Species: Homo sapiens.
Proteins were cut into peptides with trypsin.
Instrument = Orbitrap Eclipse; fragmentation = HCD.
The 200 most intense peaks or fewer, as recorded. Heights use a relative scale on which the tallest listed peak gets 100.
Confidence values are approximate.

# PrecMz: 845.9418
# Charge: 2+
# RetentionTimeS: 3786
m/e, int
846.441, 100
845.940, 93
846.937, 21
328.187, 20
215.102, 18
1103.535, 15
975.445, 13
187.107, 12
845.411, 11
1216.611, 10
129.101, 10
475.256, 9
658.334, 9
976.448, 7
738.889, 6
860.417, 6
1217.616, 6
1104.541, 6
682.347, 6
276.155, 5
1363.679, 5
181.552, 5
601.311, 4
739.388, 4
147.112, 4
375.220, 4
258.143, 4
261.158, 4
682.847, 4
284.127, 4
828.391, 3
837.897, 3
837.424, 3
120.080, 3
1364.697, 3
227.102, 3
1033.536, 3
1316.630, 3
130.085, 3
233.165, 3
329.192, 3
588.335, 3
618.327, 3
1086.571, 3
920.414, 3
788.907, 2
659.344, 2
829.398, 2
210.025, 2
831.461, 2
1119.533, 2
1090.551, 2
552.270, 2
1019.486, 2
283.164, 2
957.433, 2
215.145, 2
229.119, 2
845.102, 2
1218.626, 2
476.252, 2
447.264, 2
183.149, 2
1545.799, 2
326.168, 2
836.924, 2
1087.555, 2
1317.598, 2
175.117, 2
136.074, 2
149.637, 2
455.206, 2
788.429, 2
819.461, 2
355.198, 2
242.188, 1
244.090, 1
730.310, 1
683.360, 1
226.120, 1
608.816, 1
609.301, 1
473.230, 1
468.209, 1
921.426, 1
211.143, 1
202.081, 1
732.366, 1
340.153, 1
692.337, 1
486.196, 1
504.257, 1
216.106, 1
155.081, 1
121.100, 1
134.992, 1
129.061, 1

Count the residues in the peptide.
Residue count: 15.

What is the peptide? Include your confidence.
#1 DVLFLKDCVGPEVEK: 99%

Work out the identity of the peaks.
{"120.080": "imm F", "129.101": "y1-H2O", "130.085": "y1-NH3", "147.112": "y1", "155.081": "internal GP", "187.107": "a2", "215.102": "b2", "216.106": "b2 13C", "227.102": "internal PE", "229.119": "internal EV", "233.165": "internal LF-CO", "258.143": "y2-H2O", "261.158": "internal LF", "276.155": "y2", "326.168": "internal PEV", "328.187": "b3", "329.192": "b3 13C", "375.220": "y3", "475.256": "b4", "504.257": "y4", "552.270": "y10²⁺", "588.335": "b5", "601.311": "y5", "608.816": "y11²⁺", "658.334": "y6", "682.347": "y12²⁺", "682.847": "y12²⁺ 13C", "738.889": "y13²⁺", "739.388": "y13²⁺ 13C", "788.429": "y14²⁺", "831.461": "b7", "836.924": "precursor-H2O²⁺", "837.424": "precursor-NH3²⁺", "845.940": "precursor²⁺", "846.441": "precursor²⁺ 13C", "846.937": "precursor²⁺ 13C2", "860.417": "y8", "957.433": "y9-H2O", "975.445": "y9", "976.448": "y9 13C", "1033.536": "b9", "1090.551": "b10", "1103.535": "y10", "1104.541": "y10 13C", "1216.611": "y11", "1217.616": "y11 13C", "1218.626": "y11 13C2", "1316.630": "b12", "1363.679": "y12"}

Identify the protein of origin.
Phosphoglycerate kinase 1 (PGK1, P00558), residues 92 to 106.

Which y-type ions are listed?
y1, y2, y3, y4, y5, y6, y8, y9, y10, y11, y12, y13 and y14.

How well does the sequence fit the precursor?
The computed m/z is 845.9397; the error is therefore +2.5 ppm.